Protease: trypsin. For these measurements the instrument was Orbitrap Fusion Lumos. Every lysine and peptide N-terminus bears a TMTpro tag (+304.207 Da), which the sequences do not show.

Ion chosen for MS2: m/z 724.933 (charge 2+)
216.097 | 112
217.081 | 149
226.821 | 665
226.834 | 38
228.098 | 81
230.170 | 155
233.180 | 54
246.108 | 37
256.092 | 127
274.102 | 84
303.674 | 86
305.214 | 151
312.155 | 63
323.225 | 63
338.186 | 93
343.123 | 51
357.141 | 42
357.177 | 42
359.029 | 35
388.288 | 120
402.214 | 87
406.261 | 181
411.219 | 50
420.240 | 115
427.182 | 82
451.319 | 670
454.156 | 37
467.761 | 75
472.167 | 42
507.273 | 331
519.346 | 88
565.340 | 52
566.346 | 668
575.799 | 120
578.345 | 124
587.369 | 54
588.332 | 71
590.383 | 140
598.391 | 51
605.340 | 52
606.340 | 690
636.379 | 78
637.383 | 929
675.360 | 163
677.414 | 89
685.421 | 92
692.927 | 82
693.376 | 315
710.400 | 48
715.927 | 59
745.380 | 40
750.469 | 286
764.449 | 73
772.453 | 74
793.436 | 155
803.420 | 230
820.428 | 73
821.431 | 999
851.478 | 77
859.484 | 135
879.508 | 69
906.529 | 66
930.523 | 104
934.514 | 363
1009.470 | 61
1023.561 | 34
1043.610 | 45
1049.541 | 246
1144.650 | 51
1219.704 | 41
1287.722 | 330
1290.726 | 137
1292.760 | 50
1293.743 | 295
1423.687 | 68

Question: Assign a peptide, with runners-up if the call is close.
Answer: TLASSSFK, 0.99

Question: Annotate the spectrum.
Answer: {"whole tag": 305.21, "b1": 406.26, "y1": 451.32, "b2": 519.35, "b3": 590.38, "y2": 598.39, "b4": 677.41, "y3": 685.42, "precursor-18(2+)": 715.93, "b5": 764.45, "y4": 772.45, "b6": 851.48, "y5": 859.48, "y6": 930.52, "y7": 1043.61}
Another precursor seems to contribute: DSVSQIDTGSEIADK/3 at m/z 725.05, with b2 507.27, y2 566.35, b3 606.34, y3 637.38, b4 693.38, y4 750.47, b5 821.43, y5 879.51, b6 934.51, y7 1023.56, b7 1049.54, b11 1423.69